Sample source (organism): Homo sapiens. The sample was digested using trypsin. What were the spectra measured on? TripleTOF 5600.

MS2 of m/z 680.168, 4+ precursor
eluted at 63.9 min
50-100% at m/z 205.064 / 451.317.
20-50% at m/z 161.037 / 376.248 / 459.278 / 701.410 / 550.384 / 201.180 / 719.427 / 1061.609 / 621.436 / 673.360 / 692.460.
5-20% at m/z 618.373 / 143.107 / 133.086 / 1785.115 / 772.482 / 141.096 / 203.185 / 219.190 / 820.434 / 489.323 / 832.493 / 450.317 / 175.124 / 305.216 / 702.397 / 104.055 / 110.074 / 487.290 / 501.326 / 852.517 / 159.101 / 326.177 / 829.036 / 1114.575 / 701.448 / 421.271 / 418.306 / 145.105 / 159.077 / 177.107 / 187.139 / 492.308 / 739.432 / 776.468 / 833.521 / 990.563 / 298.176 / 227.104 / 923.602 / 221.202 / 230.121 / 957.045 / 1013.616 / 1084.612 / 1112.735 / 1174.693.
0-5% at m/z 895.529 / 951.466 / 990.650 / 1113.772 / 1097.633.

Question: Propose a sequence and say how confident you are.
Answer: [+304.2054]-ALETLTGALFQRPPLIAAVK[+304.2054]
Assignment confidence: almost certain

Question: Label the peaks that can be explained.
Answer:
376.248 b1
451.317 y1
550.384 y2
618.373 b3
692.460 y4
701.410 b4-H2O
719.427 b4
772.482 y11++
829.036 y12++
832.493 b5
957.045 b15++
990.563 b7
1013.616 b16++
1061.609 b8
1112.735 y8
1174.693 b9
1785.115 y14